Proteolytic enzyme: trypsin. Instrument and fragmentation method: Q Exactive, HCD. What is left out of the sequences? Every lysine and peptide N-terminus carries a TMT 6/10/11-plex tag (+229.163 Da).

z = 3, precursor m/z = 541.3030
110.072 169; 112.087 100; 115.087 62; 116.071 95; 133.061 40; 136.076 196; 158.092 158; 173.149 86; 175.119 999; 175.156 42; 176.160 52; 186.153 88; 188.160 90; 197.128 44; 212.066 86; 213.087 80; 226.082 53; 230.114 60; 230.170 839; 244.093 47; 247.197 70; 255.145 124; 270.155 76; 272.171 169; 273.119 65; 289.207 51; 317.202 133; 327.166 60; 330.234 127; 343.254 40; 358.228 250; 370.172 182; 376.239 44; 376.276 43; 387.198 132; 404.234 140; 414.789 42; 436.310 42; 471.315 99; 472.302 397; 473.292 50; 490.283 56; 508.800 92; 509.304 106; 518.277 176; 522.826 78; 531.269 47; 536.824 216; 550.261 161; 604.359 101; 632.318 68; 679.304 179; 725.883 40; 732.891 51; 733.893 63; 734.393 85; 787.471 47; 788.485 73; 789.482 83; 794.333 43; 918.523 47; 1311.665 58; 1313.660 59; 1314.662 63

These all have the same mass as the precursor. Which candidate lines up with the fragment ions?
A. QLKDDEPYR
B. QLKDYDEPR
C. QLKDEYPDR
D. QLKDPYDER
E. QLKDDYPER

QLKDEYPDR, labeled C.

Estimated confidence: 99%
Marked peaks: y1 (175.119) | y3 (387.198) | y4 (550.261) | y5 (679.304) | y6 (794.333) | b1 (358.228) | b2 (471.315) | b3^2 (414.789) | b4^2 (472.302) | b5^2 (536.824) | y1-NH3 (158.092) | y2-NH3 (273.119) | y3-NH3 (370.172) | a1 (330.234) | int(PD) (213.087) | int(KD) (473.292) | imm(R-NH3) (112.087) | imm(Y) (136.076) | intact tag (230.170)